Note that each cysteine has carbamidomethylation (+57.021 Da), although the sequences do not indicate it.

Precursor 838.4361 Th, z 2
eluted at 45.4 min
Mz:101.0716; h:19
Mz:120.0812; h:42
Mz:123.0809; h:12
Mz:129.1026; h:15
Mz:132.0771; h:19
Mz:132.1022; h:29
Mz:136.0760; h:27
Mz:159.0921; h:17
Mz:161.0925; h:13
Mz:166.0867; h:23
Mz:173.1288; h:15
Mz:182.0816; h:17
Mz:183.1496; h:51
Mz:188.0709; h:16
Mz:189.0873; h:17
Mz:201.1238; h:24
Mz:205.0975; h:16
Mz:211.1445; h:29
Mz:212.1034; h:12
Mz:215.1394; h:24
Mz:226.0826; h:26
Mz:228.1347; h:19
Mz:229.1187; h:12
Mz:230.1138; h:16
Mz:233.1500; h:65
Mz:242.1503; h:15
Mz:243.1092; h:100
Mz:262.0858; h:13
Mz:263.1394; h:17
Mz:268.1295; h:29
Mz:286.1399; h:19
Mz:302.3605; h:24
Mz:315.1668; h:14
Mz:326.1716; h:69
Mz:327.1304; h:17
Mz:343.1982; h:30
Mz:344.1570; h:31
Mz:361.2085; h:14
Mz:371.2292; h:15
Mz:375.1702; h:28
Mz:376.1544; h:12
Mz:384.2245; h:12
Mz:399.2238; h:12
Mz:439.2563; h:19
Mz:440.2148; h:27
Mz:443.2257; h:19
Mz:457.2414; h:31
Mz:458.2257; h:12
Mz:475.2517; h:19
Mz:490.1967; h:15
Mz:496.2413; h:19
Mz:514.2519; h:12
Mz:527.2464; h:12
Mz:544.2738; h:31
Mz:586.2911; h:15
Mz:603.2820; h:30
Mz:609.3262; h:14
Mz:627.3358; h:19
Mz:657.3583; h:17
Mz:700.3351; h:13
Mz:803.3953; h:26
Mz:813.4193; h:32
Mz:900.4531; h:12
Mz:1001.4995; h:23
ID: TSPIDIM(+15.99)NISINQTL
Certainty: confident
PTMs: oxidation on M7
Calculated mass: 1674.8498 Da
Mass error: +4.7 ppm
Explained intensity: 47%
Bond coverage: 10 of 14
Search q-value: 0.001
Source protein: Protein-export membrane protein SecF (secF, A0A2S6EXV4)
Location: 218-232
Neutral mass: 1674.858 Da
Termini: one end was not made by the enzyme
Order not fixed by the main ion series: T1-S2, M7-I9, S10-I11
Ions assigned:
101.0716 → immonium Q
132.1022 → y1
161.0925 → a2
189.0873 → b2
215.1394 → y2-H2O
233.1500 → y2
268.1295 → b3-H2O
286.1399 → b3
315.1668 → internal NIS
326.1716 → internal PID
343.1982 → y3-H2O
344.1570 → internal NQT
361.2085 → y3
371.2292 → a4
375.1702 → internal IM(+15.99)N
376.1544 → internal DIM(+15.99)
399.2238 → b4
439.2563 → internal PIDI
443.2257 → internal SINQ
457.2414 → y4-H2O
458.2257 → y4-NH3
475.2517 → y4
490.1967 → internal DIM(+15.99)N
496.2413 → b5-H2O
514.2519 → b5
586.2911 → internal PIDIM(+15.99)
609.3262 → b6-H2O
627.3358 → b6
657.3583 → y6-H2O
700.3351 → internal PIDIM(+15.99)N
1001.4995 → b9

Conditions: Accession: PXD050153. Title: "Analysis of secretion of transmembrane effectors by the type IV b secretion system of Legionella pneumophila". Material from Legionella pneumophila was analysed. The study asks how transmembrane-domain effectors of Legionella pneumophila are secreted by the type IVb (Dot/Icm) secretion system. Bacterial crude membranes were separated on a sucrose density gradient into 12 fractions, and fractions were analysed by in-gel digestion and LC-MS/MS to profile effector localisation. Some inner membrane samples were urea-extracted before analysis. Proteins were subjected to digestion with trypsin. Spectra from Q Exactive, fragmentation method HCD.